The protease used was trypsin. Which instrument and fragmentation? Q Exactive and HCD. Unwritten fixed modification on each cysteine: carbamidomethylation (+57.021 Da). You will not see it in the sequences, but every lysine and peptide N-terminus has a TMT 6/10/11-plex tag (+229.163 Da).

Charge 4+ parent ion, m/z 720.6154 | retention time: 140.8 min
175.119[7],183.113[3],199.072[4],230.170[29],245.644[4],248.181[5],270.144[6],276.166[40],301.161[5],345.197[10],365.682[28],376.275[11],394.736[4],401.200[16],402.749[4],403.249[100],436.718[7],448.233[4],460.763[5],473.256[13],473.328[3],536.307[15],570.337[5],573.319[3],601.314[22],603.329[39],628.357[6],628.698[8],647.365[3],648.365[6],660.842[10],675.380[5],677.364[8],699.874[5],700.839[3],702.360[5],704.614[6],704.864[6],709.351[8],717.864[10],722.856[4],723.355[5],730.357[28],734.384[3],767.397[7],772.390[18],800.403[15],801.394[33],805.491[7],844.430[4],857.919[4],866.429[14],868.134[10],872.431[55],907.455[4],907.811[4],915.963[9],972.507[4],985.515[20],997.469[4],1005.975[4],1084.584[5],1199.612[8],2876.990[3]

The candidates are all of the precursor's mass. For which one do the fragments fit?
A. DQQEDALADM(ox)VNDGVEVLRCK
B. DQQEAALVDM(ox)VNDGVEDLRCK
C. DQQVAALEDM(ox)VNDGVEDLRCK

Final answer: B, DQQEAALVDM(ox)VNDGVEDLRCK.

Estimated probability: 0.99
Peak annotations: 230.170 intact tag; 345.197 b1; 376.275 y1; 394.736 y4-NH3^2; 403.249 y4^2; 460.763 y5^2; 473.256 b2; 536.307 y2; 573.319 a3; 601.314 b3; 603.329 y8^2; 660.842 y9^2; 675.380 y3-NH3; 702.360 a4; 704.614 parent-CH4SO^4; 704.864 parent-CH4SO^4 M+1; 709.351 y10-NH3^2; 717.864 y10^2; 730.357 b4; 767.397 y11^2; 801.394 b5; 805.491 y4; 872.431 b6; 985.515 b7; 1084.584 b8; 1199.612 b9